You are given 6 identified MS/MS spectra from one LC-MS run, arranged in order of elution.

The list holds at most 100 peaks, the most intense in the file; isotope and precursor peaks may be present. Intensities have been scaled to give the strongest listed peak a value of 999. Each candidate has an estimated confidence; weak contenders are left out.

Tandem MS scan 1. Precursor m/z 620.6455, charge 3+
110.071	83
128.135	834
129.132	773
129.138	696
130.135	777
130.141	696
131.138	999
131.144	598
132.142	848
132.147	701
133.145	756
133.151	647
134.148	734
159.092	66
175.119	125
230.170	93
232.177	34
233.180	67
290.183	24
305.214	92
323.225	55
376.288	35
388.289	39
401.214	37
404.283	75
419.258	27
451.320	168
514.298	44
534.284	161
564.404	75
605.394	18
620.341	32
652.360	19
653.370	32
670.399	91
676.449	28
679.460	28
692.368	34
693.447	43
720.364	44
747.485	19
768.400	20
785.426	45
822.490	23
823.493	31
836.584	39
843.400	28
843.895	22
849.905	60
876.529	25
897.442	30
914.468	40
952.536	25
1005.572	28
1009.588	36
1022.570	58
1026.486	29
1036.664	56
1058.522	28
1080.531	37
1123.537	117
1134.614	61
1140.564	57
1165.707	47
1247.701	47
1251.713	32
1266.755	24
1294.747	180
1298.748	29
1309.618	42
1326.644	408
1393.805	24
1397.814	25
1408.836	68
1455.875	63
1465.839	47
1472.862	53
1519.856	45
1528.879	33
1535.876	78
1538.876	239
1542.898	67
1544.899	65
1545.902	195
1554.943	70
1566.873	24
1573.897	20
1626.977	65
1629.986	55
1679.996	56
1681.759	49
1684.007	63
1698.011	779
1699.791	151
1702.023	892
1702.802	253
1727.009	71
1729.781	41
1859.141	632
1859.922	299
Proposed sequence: (+304.21)-NDWPEEDRLPER
Confidence: 99%
Calculated monoisotopic mass: 1858.9134 Da | Intensity explained: 65% | Precursor neutral mass: 1858.915 Da
Annotated peaks: y1 = 175.12; y3 = 401.21; y4 = 514.30; y5 = 670.40; y6 = 785.43; y7 = 914.47; y9 = 1140.56; y10 = 1326.64; b1 = 419.26; b2 = 534.28; b3 = 720.36; b11++ = 843.40; y5-NH3 = 653.37; y6-NH3 = 768.40; y7-NH3 = 897.44; y8-NH3 = 1026.49; y9-NH3 = 1123.54; y10-NH3 = 1309.62; a3 = 692.37; parent = 1859.92; imm. W = 159.09; intact tag = 305.21; reporter ion = 128.14; reporter ion = 129.13; reporter ion = 129.14; reporter ion = 130.14; reporter ion = 130.14; reporter ion = 131.14; reporter ion = 131.14; reporter ion = 132.14; reporter ion = 132.15; reporter ion = 133.15; reporter ion = 133.15; reporter ion = 134.15; b11++ M+1 = 843.90
Likely interfering peptide: (+304.21)-VK(+304.21)AEEELK(+304.21)/3 at m/z 620.05, with y1 = 451.32; y2 = 564.40; y3 = 693.45; y4 = 822.49; b2 = 836.58; y6 = 1022.57; b4 = 1036.66; b5 = 1165.71; b6 = 1294.75

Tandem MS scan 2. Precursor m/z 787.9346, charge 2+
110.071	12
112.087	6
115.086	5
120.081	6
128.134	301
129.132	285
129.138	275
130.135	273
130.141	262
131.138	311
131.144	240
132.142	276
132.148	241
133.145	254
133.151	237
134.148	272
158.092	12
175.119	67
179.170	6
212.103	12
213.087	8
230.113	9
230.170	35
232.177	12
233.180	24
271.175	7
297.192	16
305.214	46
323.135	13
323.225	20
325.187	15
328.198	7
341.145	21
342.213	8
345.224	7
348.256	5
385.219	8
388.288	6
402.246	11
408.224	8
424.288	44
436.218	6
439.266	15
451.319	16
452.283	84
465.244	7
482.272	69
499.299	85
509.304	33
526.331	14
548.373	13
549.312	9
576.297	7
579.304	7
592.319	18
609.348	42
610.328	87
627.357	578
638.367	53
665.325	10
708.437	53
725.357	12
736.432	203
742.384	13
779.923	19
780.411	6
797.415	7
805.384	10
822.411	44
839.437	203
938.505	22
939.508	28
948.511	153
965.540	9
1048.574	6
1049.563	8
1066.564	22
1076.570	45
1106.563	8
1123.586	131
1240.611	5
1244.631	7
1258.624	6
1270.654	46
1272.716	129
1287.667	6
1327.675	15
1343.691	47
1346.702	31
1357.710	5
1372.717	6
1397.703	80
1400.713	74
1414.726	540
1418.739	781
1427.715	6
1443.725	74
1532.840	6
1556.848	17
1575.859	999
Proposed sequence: (+304.21)-FGQVPDQPGGLR
Confidence: 99%
Calculated monoisotopic mass: 1573.8537 Da | Intensity explained: 61% | Precursor neutral mass: 1573.855 Da
Annotated peaks: y1 = 175.12; y3 = 345.22; y4 = 402.25; y5 = 499.30; y6 = 627.36; y7 = 742.38; y8 = 839.44; y9 = 938.51; y10 = 1066.56; y11 = 1123.59; b1 = 452.28; b2 = 509.30; b4 = 736.43; b6 = 948.51; b7 = 1076.57; b10 = 1287.67; y1-NH3 = 158.09; y2-NH3 = 271.18; y3-NH3 = 328.20; y4-NH3 = 385.22; y5-NH3 = 482.27; y6-NH3 = 610.33; y7-NH3 = 725.36; y8-NH3 = 822.41; y11-NH3 = 1106.56; a1 = 424.29; a4 = 708.44; a7 = 1048.57; int. PGG = 212.10; int. QVP = 325.19; int. PDQ = 341.15; imm. R-NH3 = 112.09; imm. F = 120.08; intact tag = 305.21; reporter ion = 128.13; reporter ion = 129.13; reporter ion = 129.14; reporter ion = 130.14; reporter ion = 130.14; reporter ion = 131.14; reporter ion = 131.14; reporter ion = 132.14; reporter ion = 132.15; reporter ion = 133.15; reporter ion = 133.15; reporter ion = 134.15

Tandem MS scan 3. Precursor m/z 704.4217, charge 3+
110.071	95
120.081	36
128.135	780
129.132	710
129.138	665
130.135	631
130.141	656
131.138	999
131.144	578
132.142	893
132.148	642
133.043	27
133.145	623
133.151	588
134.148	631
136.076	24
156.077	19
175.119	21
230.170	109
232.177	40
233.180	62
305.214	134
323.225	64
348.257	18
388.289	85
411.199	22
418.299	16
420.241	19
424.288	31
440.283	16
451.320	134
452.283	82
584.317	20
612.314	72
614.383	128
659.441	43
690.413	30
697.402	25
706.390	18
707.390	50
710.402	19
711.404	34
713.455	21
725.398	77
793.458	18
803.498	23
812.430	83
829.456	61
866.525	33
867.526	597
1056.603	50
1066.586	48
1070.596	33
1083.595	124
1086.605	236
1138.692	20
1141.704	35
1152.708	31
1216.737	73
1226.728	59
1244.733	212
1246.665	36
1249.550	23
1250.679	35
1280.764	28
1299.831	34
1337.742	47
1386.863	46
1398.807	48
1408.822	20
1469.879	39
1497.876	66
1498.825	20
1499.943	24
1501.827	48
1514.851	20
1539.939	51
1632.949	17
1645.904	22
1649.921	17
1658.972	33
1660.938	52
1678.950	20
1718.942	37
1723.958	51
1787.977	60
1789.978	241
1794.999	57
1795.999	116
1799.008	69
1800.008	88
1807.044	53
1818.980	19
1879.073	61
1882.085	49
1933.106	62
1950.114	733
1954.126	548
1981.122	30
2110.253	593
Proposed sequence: (+304.21)-FC(+57.02)LSK(+304.21)PGVYK(+304.21)
Confidence: 99%
Calculated monoisotopic mass: 2110.2431 Da | Intensity explained: 69% | Precursor neutral mass: 2110.243 Da
Annotated peaks: y1 = 451.32; y2 = 614.38; y3 = 713.46; y5 = 867.53; y6 = 1299.83; y7 = 1386.86; y8 = 1499.94; b1 = 452.28; b2 = 612.31; b3 = 725.40; b4 = 812.43; b5 = 1244.73; b7 = 1398.81; b8 = 1497.88; b9 = 1660.94; b3-H2O = 707.39; b5-H2O = 1226.73; a1 = 424.29; a2 = 584.32; a3 = 697.40; a5 = 1216.74; a8 = 1469.88; a9 = 1632.95; int. C(+57.02)LSK(+304.21) = 793.46; imm. F = 120.08; imm. C(cam) = 133.04; imm. Y = 136.08; intact tag = 305.21; reporter ion = 128.14; reporter ion = 129.13; reporter ion = 129.14; reporter ion = 130.14; reporter ion = 130.14; reporter ion = 131.14; reporter ion = 131.14; reporter ion = 132.14; reporter ion = 132.15; reporter ion = 133.15; reporter ion = 133.15; reporter ion = 134.15

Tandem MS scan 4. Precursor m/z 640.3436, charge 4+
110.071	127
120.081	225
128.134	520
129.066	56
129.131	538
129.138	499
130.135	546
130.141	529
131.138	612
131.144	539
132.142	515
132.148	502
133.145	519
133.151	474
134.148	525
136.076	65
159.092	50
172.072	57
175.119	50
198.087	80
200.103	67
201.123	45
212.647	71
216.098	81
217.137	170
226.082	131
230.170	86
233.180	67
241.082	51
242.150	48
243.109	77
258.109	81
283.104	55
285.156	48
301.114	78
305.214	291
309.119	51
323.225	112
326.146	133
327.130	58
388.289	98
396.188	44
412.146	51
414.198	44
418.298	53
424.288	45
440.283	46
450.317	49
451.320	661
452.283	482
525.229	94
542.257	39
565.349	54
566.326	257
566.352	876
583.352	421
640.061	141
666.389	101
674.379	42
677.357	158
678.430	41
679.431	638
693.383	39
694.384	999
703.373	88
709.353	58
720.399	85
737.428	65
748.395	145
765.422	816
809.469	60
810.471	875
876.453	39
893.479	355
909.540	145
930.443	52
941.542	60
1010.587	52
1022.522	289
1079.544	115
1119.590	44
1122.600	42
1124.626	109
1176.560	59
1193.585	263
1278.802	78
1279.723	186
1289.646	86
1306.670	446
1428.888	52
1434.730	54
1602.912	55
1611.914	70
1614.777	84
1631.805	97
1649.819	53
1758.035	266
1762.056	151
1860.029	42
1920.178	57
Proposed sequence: (+304.21)-FNQAQEGNIQNTVMLDK(+304.21)
Confidence: 99%
Calculated monoisotopic mass: 2557.3456 Da | Intensity explained: 80% | Precursor neutral mass: 2557.345 Da
Annotated peaks: y1 = 451.32; y2 = 566.35; y3 = 679.43; y4 = 810.47; y5 = 909.54; y6 = 1010.59; y7 = 1124.63; b1 = 452.28; b2 = 566.33; b3 = 694.38; b4 = 765.42; b5 = 893.48; b6 = 1022.52; b7 = 1079.54; b8 = 1193.59; b9 = 1306.67; b10 = 1434.73; b12 = 1649.82; y9-H2O++ = 674.38; b3-NH3 = 677.36; b4-NH3 = 748.40; b5-NH3 = 876.45; b8-NH3 = 1176.56; b9-NH3 = 1289.65; b12-H2O = 1631.81; a1 = 424.29; a3 = 666.39; a4 = 737.43; int. GN = 172.07; int. NT-H2O = 198.09; int. QA = 200.10; int. TV = 201.12; int. NT = 216.10; int. IQ = 242.15; int. NQ = 243.11; int. QE = 258.11; int. EGN-H2O = 283.10; int. GNI = 285.16; int. EGN = 301.11; int. EGNI = 414.20; imm. F = 120.08; intact tag = 305.21; reporter ion = 128.13; reporter ion = 129.13; reporter ion = 129.14; reporter ion = 130.14; reporter ion = 130.14; reporter ion = 131.14; reporter ion = 131.14; reporter ion = 132.14; reporter ion = 132.15; reporter ion = 133.15; reporter ion = 133.15; reporter ion = 134.15

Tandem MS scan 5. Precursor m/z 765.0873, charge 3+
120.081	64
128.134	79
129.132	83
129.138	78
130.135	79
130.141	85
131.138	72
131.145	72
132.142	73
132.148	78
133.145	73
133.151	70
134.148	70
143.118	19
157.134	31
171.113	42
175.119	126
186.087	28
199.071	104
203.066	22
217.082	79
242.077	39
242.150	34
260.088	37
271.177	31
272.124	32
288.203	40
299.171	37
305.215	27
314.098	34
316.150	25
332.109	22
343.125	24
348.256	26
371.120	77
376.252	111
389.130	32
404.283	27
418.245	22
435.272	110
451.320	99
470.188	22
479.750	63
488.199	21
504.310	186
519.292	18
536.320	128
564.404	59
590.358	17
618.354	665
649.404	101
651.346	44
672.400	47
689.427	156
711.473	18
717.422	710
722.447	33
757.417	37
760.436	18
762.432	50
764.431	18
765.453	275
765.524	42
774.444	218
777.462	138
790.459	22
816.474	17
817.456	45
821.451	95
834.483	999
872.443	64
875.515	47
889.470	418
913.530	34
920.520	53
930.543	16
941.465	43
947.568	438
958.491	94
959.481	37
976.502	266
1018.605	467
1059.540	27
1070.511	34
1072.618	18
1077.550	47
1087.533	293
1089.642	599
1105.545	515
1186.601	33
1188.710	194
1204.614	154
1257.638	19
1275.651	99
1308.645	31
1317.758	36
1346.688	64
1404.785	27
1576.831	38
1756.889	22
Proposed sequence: (+304.21)-AQNVGDSEVAAIGQLTFLR
Confidence: 99%
Calculated monoisotopic mass: 2292.2398 Da | Intensity explained: 87% | Precursor neutral mass: 2292.240 Da
Annotated peaks: y1 = 175.12; y2 = 288.20; y3 = 435.27; y4 = 536.32; y5 = 649.40; y6 = 777.46; y7 = 834.48; y8 = 947.57; y9 = 1018.61; y10 = 1089.64; y11 = 1188.71; y12 = 1317.76; y13 = 1404.79; y15 = 1576.83; b1 = 376.25; b2 = 504.31; b3 = 618.35; b4 = 717.42; b5 = 774.44; b6 = 889.47; b7 = 976.50; b8 = 1105.55; b9 = 1204.61; b10 = 1275.65; b11 = 1346.69; y2-NH3 = 271.18; y3-NH3 = 418.25; y4-NH3 = 519.29; y6-NH3 = 760.44; y7-H2O = 816.47; y7-NH3 = 817.46; y8-NH3 = 930.54; y10-NH3 = 1072.62; b5-NH3 = 757.42; b6-NH3 = 872.44; b7-H2O = 958.49; b7-NH3 = 959.48; b8-H2O = 1087.53; b9-H2O = 1186.60; b10-H2O = 1257.64; a1 = 348.26; a3 = 590.36; a4 = 689.43; a8 = 1077.55; int. VA-CO = 143.12; int. VA = 171.11; int. GQ = 186.09; int. SE-H2O = 199.07; int. DS = 203.07; int. SE = 217.08; int. GDS-H2O = 242.08; int. QL = 242.15; int. GDS = 260.09; int. VGD = 272.12; int. IGQ = 299.17; int. DSE-H2O = 314.10; int. SEV = 316.15; int. DSE = 332.11; int. GDSE = 389.13; imm. F = 120.08; intact tag = 305.22; reporter ion = 128.13; reporter ion = 129.13; reporter ion = 129.14; reporter ion = 130.14; reporter ion = 130.14; reporter ion = 131.14; reporter ion = 131.15; reporter ion = 132.14; reporter ion = 132.15; reporter ion = 133.15; reporter ion = 133.15; reporter ion = 134.15

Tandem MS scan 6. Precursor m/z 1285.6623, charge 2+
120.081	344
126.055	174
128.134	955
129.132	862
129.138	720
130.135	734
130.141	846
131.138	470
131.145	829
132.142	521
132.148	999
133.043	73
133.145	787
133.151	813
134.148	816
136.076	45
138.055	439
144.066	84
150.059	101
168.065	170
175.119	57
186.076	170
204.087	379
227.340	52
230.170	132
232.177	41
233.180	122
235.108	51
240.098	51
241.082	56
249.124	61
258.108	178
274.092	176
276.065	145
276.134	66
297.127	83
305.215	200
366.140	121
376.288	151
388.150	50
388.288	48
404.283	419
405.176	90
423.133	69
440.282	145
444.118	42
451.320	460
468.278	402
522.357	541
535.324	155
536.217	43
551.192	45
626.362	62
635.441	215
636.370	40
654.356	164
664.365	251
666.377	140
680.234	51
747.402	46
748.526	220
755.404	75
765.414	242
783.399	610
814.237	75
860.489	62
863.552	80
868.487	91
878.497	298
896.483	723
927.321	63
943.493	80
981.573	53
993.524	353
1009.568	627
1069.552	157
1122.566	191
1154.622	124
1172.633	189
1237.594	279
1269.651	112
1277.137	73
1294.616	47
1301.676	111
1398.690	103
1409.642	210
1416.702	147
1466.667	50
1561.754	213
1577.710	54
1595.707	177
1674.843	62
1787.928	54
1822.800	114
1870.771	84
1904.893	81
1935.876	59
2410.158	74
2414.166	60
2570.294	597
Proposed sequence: (+304.21)-YWELIYEDC(+57.02)MDLIAK(+304.21)
Confidence: 99%
Calculated monoisotopic mass: 2569.3094 Da | Intensity explained: 65% | Precursor neutral mass: 2569.310 Da
Annotated peaks: y1 = 451.32; y2 = 522.36; y3 = 635.44; y4 = 748.53; y5 = 863.55; y7 = 1154.62; y8 = 1269.65; y9 = 1398.69; y10 = 1561.75; y11 = 1674.84; y12 = 1787.93; b1 = 468.28; b2 = 654.36; b3 = 783.40; b4 = 896.48; b5 = 1009.57; b6 = 1172.63; b7 = 1301.68; b8 = 1416.70; b11 = 1822.80; b12 = 1935.88; a1 = 440.28; a2 = 626.36; a3 = 755.40; a4 = 868.49; a5 = 981.57; imm. C(cam) = 133.04; imm. Y = 136.08; intact tag = 305.22; reporter ion = 128.13; reporter ion = 129.13; reporter ion = 129.14; reporter ion = 130.14; reporter ion = 130.14; reporter ion = 131.14; reporter ion = 131.15; reporter ion = 132.14; reporter ion = 132.15; reporter ion = 133.15; reporter ion = 133.15; reporter ion = 134.15

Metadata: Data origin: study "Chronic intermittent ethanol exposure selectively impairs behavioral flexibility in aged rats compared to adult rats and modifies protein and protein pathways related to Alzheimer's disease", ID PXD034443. The biological source of the sample is Rattus norvegicus. Sample conditions: material: hippocampus; time: aged (70 weeks old at start); tmt mix: ethanol gavage and water gavage rats; fraction: 3. Proteolysis was carried out with trypsin. Instrument used: Q Exactive HF.